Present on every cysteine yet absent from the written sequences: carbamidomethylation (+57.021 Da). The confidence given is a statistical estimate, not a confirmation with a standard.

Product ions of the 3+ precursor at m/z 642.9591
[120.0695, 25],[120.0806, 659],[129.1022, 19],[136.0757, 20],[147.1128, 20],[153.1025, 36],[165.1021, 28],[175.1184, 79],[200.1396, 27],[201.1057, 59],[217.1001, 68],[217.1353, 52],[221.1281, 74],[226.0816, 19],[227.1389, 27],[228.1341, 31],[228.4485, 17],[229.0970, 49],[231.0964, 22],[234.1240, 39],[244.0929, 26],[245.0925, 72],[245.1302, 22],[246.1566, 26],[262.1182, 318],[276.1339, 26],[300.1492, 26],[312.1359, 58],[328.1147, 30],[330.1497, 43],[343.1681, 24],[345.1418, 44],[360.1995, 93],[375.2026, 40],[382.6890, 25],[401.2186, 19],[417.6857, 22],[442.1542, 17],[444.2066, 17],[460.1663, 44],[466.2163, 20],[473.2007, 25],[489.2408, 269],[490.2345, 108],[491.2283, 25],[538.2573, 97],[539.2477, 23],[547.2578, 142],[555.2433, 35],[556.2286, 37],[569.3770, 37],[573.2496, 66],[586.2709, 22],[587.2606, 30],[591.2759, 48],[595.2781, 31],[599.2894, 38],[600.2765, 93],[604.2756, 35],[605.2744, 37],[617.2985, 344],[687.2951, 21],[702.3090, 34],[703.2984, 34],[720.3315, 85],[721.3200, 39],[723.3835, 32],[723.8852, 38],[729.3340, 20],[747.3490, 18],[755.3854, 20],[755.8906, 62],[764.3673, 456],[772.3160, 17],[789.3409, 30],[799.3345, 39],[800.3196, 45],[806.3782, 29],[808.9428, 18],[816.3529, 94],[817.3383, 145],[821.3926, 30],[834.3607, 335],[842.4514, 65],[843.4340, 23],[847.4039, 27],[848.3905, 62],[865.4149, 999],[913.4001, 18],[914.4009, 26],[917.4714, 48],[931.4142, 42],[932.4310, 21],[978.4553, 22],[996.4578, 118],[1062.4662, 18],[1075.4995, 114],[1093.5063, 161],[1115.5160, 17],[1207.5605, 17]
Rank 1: FNLDTENPMTFQENAR
Probability: 99%
Also possible: n/a
Mods: none
Molecular formula: C82H123N23O29S
Calculated monoisotopic mass: 1925.8578 Da
Matched intensity: 77%
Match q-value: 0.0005
Peptide ends: one end was not made by the enzyme
Residues whose order the peaks leave open: F1-N2
Assigned peaks:
- 175.1184: y1
- 246.1566: y2
- 360.1995: y3
- 489.2408: y4
- 617.2985: y5
- 764.3673: y6
- 382.6890: y6^2
- 865.4149: y7
- 996.4578: y8
- 1093.5063: y9
- 547.2578: y9^2
- 1207.5605: y10
- 604.2756: y10^2
- 262.1182: b2
- 375.2026: b3
- 490.2345: b4
- 591.2759: b5
- 834.3607: b7
- 931.4142: b8
- 343.1681: y3-17
- 599.2894: y5-18
- 600.2765: y5-17
- 300.1492: y5-18^2
- 847.4039: y7-18
- 848.3905: y7-17
- 1075.4995: y9-18
- 538.2573: y9-18^2
- 595.2781: y10-18^2
- 245.0925: b2-17
- 473.2007: b4-17
- 702.3090: b6-18
- 703.2984: b6-17
- 816.3529: b7-18
- 817.3383: b7-17
- 913.4001: b8-18
- 234.1240: a2
- 200.1396: internal NL-28
- 226.0816: internal EN-18
- 228.1341: internal NL
- 231.0964: internal TE
- 244.0929: internal EN
- 276.1339: internal FQ
- 312.1359: internal PMT-18
- 330.1497: internal PMT
- 345.1418: internal TEN
- 444.2066: internal NLDT
- 460.1663: internal DTEN
- 605.2744: internal PMTFQ
- 120.0806: imm(F)

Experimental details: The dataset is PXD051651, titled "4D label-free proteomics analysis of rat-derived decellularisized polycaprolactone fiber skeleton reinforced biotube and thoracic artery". The analysed material came from Rattus norvegicus. Proteolysis was carried out with trypsin. Measured on Orbitrap Fusion (HCD).